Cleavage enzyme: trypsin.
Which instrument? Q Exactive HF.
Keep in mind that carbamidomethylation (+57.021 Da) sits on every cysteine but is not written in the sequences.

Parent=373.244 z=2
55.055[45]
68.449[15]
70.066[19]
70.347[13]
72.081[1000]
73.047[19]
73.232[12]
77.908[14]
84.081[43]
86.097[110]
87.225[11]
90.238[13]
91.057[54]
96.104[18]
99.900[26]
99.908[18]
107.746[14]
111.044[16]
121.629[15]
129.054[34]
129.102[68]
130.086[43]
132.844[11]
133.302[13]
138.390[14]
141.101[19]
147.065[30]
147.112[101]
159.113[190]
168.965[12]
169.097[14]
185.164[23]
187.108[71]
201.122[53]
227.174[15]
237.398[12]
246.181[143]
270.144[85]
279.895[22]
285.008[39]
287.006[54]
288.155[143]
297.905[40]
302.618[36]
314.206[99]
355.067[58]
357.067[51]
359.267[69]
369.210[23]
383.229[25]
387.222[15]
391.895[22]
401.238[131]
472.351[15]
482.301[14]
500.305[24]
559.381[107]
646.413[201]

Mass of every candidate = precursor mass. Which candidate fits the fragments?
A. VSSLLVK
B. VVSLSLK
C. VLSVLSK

Which one? A, VSSLLVK. Looking at matched b and y ions, we get 9 for A, 2 for B and 2 for C.

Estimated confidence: almost certain, 99%
Interpreted peaks: V immonium = 72.08, K-NH3 immonium = 84.08, L/I immonium = 86.10, y1-H2O+ = 129.10, y1-NH3+ = 130.09, y1+ = 147.11, a2+ = 159.11, b2-H2O+ = 169.10, b2+ = 187.11, internal-SL = 201.12, internal-LL = 227.17, y2+ = 246.18, internal-SSL-H2O = 270.14, internal-SSL = 288.16, internal-SLL = 314.21, y3+ = 359.27, b4-H2O+ = 369.21, b4+ = 387.22, internal-SSLL = 401.24, y4+ = 472.35, b5-H2O+ = 482.30, b5+ = 500.31, y5+ = 559.38, y6+ = 646.41